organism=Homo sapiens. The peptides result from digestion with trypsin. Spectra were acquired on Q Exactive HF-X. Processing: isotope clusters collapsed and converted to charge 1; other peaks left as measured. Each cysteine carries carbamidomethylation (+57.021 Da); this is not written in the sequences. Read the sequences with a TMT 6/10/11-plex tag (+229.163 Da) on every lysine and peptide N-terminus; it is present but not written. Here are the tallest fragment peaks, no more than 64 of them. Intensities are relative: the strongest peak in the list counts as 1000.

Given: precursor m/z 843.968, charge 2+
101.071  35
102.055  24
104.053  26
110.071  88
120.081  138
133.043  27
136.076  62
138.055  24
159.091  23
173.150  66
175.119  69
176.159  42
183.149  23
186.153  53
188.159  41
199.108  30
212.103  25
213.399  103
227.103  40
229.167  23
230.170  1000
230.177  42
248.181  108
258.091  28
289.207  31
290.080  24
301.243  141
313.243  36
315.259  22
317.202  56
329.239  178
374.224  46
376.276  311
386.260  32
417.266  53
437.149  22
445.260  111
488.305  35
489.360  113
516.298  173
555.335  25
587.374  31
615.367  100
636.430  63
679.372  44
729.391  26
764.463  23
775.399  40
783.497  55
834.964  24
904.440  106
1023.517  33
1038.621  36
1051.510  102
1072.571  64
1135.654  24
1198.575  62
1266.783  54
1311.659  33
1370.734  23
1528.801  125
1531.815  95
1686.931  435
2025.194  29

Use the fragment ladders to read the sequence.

The precursor appears at m/z 843.968 with charge 2+; its neutral mass is 1685.921 Da.

y ions: C-terminus first, starting mass water plus a proton (19.018):
y1 376.276: +357.258 = K(+229.16)
y2 489.360: +113.084 = L/I
y3 636.430: +147.070 = F
y4 783.497: +147.067 = F
y6 1072.571: +289.074 = perhaps C(+57.02) + E (order unknown)
y? 1370.734: +298.163 = an unassigned stretch
MH+ - last y ion: 316.19 = S with the terminal +229.16

The b-ion series, read from the N-terminus, with a start of 1.007 (one proton):
b1 317.202: +316.195 = S with the terminal +229.16
b2 374.224: +57.022 = G
b3 445.260: +71.036 = A
b4 516.298: +71.038 = A
b5 615.367: +99.069 = V
b6 775.399: +160.032 = C(+57.02)
b7 904.440: +129.041 = E
b8 1051.510: +147.070 = F
b9 1198.575: +147.065 = F
b10 1311.659: +113.084 = L/I
The last b ion falls 357.26 short of MH+ minus water, which corresponds to K(+229.16)

Peptide matched to the spectrum: SGAAVCEFFLK, computed mass 1685.922 Da. The steps do not tell L from I, so the letters chosen there are not shown by the ladders.

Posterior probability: 99%
Marked peaks:
ion	m/z
cleaved tag	230.170
prec	1686.931
y1	376.276
b4	516.298
immonium F	120.081
y2	489.360
b3	445.260
b7	904.440
b8	1051.510
b5	615.367
y6	1072.571
y3	636.430
b9	1198.575
b1	317.202
y4	783.497
a3	417.266
b2	374.224
b6	775.399
a4	488.305
a8	1023.517
b10	1311.659
a5	587.374
a1	289.207
immonium C(cam)	133.043
immonium E	102.055
prec-18^2+	834.964
y10	1370.734
int. CEF	437.149